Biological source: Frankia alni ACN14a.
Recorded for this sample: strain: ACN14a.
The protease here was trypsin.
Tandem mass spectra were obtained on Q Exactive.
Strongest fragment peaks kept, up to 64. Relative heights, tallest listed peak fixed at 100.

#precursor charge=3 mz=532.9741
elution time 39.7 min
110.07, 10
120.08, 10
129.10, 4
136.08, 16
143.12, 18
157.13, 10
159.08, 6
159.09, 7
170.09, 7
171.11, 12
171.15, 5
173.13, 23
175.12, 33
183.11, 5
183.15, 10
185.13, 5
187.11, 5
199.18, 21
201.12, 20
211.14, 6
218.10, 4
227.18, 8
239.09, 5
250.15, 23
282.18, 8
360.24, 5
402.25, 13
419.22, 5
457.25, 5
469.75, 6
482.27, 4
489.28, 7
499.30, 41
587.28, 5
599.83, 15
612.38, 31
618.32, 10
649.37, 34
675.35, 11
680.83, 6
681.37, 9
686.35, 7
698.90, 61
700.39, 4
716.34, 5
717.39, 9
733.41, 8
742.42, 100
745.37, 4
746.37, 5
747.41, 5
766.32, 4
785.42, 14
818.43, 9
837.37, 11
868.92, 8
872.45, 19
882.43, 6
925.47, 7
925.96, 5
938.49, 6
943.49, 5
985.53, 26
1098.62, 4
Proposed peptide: ISVVVRDTDLPGAVR
Certainty: firm, 99%
Alternatives: -
Elemental formula: C69H121N21O22
Error: +0.6 ppm
Bonds covered: 9 of 14
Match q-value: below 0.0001
Protein match: Aspartokinase (ask, Q0RT24)
Taxon: Frankia alni
Precursor neutral mass: 1595.900 Da
Matched peaks: y1 175.12, y4 402.25, y5 499.30, y5^2+ 250.15, y6 612.38, y9 943.49, y11^2+ 599.83, y12^2+ 649.37, y13^2+ 698.90, y14^2+ 742.42, b2 201.12, b9 985.53, b10 1098.62, y5-17 482.27, y9-18 925.47, y14-18^2+ 733.41, b2-18 183.11, b3-18 282.18, a2 173.13, AV-28 internal 143.12, AV internal 171.11, LP-28 internal 183.15, SV internal 187.11, LP internal 211.14